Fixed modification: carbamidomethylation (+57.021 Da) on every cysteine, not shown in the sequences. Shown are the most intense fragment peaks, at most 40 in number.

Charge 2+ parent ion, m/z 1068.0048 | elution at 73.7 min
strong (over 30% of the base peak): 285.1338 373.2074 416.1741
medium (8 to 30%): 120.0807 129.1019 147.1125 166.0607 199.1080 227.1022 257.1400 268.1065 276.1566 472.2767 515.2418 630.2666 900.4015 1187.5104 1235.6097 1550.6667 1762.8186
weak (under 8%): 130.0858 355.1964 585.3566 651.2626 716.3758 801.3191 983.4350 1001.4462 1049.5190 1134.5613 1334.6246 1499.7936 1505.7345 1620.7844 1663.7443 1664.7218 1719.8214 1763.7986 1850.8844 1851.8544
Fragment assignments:
y3: 373.2074
b2: 285.1338
b3: 416.1741
internal PE: 227.1022
y1: 147.1125
b8: 900.4015
b16: 1762.8186
a2: 257.1400
internal PE-CO: 199.1080
b5: 630.2666
y2: 276.1566
b4: 515.2418
immonium F: 120.0807
b14: 1550.6667
y1-H2O: 129.1019
b11: 1187.5104
y11: 1235.6097
y4: 472.2767
b7: 801.3191
b15: 1663.7443
y1-NH3: 130.0858
y17: 1850.8844
y15: 1620.7844
b9: 1001.4462
y3-H2O: 355.1964
y5: 585.3566
y10: 1134.5613
y16: 1719.8214
y14: 1505.7345
b9-H2O: 983.4350
Putative IDs: {"FHMVDGNVTGEFTDLVPEK": "confident, 99%"}
Formula: C95H143N23O31S
Monoisotopic mass: 2134.0041 Da
Error: -4.2 ppm
Protein match: Activator of 90 kDa heat shock protein ATPase homolog 1 (Ahsa1, Q8BK64)
Species: Mus musculus
Observed mass: 2133.995 Da

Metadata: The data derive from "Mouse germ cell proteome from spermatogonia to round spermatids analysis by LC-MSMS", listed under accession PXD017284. Organism: Mus musculus. The digestion used trypsin. The mass spectrometer used was Q Exactive HF, with HCD as the fragmentation method.